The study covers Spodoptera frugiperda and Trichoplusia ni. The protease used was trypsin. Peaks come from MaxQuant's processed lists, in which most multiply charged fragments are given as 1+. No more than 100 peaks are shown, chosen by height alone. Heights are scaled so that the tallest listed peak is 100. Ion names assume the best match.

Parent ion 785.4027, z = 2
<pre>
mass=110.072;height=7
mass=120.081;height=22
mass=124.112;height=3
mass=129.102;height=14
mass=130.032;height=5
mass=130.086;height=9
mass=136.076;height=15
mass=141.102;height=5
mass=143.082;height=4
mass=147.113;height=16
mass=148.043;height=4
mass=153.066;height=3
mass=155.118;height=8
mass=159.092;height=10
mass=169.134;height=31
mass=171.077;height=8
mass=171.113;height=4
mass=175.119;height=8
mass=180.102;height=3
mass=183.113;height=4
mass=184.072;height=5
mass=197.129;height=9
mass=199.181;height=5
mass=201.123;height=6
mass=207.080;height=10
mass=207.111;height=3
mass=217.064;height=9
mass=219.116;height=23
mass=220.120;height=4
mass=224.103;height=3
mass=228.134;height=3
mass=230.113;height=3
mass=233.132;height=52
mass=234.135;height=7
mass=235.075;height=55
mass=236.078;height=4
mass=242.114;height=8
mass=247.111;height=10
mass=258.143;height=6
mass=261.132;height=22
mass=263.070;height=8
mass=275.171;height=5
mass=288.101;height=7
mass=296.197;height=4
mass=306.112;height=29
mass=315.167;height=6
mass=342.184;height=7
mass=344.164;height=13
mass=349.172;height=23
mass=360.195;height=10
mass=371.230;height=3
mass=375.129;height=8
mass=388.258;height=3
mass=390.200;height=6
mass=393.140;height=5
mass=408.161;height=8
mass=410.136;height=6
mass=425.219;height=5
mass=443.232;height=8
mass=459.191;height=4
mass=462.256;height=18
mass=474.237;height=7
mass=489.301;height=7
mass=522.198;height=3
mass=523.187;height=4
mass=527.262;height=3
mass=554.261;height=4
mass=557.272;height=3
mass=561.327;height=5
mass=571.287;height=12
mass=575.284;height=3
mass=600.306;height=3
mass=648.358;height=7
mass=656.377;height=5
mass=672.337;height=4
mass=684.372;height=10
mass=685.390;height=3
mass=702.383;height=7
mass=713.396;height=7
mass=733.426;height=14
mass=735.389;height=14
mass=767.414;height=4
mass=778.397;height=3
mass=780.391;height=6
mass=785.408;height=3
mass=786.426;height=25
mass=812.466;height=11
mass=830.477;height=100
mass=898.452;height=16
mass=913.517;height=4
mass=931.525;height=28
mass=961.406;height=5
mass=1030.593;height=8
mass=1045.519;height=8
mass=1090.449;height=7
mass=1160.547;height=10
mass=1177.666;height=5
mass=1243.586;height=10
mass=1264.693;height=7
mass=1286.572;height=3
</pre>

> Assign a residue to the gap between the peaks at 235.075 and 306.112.
Taking the difference yields 71.037, in agreement with alanine (A), residue mass 71.037.

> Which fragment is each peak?
- immonium F, 120.08
- y1-18, 129.10
- y1-17, 130.09
- y1, 147.11
- b2-64, 171.08
- a2, 207.08
- b2-18, 217.06
- b2, 235.08
- b2+i, 236.08
- b3-64, 242.11
- b3-18, 288.10
- b3, 306.11
- internal PPF, 342.18
- y3-17, 371.23
- b4-18, 375.13
- y3, 388.26
- b4, 393.14
- internal TPPF, 443.23
- internal PFTQ, 474.24
- y4, 489.30
- b5-18, 522.20
- internal PPFTQ, 571.29
- b6-64, 575.28
- internal PPFTQI, 684.37
- y6, 733.43
- precursor^2, 785.41
- y7-18, 812.47
- y7, 830.48
- y8-18, 913.52
- y8, 931.53
- y9, 1030.59
- y10, 1177.67
- y11, 1264.69

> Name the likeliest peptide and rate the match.
M(+15.99)SASFVTPPFTQIK
Posterior probability: 98%
Competing matches: none in contention

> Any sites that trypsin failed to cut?
None were missed.

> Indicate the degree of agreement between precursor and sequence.
The calculated value is m/z 785.4027, and the resulting error is 0.0 ppm.

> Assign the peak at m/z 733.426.
The annotation at m/z 733.426 is y6, which stands for the last 6 residues (PFTQIK), charge 1+.